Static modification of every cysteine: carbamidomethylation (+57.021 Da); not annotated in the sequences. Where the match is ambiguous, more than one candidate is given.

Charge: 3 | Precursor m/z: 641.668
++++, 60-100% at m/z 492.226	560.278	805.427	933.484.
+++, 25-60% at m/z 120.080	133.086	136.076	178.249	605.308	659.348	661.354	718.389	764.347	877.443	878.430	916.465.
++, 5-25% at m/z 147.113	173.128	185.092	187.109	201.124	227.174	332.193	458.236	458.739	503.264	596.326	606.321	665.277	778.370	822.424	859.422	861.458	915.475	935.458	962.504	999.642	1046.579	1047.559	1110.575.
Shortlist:
1. VSSDFLDLIQSLLCGQK, 99%
Cleavages seen: 10 of 16
Neutral mass: 1921.982 Da
Annotation: 120.080: immonium F, 147.113: y_1, 173.128: internal SL-CO, 187.109: b_2, 201.124: internal SL, 227.174: internal LI, 332.193: y_3, 458.236: y_8-H2O++, 458.739: y_8-NH3++, 492.226: y_4, 605.308: y_5, 718.389: y_6, 764.347: b_7, 805.427: y_7, 859.422: b_8-H2O, 877.443: b_8, 915.475: y_8-H2O, 916.465: y_8-NH3, 933.484: y_8, 1046.579: y_9

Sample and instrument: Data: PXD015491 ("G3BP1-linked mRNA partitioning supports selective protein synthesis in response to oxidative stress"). Taxonomy: Homo sapiens. The sample: strain: PC-3; material: cells; extract: streptavidin pull-down of APEX-biotinylated proteins; silac mix: light empty-vector APEX control and heavy APEX-G3BP1. Proteins were digested with trypsin. MS instrument: Orbitrap Fusion Lumos | fragmentation: HCD.